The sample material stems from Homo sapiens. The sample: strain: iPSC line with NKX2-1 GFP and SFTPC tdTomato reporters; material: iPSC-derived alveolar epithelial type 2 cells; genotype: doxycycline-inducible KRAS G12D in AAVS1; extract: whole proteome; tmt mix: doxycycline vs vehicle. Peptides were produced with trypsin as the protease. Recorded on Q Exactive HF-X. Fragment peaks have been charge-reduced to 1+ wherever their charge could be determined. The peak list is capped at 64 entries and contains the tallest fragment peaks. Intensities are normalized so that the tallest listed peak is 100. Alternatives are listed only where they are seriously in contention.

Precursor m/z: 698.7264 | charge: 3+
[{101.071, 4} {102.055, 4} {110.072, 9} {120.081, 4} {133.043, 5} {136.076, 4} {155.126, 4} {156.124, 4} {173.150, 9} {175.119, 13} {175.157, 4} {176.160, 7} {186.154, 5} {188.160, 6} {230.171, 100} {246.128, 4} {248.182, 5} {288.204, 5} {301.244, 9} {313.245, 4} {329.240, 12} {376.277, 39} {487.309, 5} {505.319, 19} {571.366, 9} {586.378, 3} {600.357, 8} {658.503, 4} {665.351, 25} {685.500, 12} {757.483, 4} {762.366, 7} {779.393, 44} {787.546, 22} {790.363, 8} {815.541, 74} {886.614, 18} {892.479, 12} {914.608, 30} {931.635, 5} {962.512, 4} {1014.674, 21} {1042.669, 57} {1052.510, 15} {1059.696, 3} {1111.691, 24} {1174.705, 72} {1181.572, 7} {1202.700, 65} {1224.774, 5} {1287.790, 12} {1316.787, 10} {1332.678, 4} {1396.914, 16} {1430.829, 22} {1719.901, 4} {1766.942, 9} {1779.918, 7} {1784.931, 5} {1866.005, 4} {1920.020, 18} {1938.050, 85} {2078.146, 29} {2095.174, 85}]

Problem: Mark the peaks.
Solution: {"376.28": "y1 +K(tmt)", "505.32": "y2 +E", "665.35": "y3 +C(cam)", "779.39": "y4 +N", "892.48": "y5 +I", "1052.51": "y6 +C(cam)", "329.24": "b1 +(tmt)-V", "815.54": "b3 +K(tmt)E", "914.61": "b4 +V", "1042.67": "b5 +Q", "1202.70": "b6 +C(cam)", "487.31": "y2-H2O", "762.37": "y4-NH3", "301.24": "a1", "658.50": "a2", "787.55": "a3", "886.61": "a4", "1014.67": "a5", "1174.71": "a6", "586.38": "K(tmt)EV internal", "101.07": "Imm-Q", "102.06": "Imm-E", "133.04": "Imm-C(cam)", "230.17": "whole tag"}

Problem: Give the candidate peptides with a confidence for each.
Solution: (tmt)-VK(tmt)EVQC(cam)INC(cam)EK(tmt) (confidence 0.99)

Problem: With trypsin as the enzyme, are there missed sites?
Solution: Cleavage was missed after K2, for a total of 1.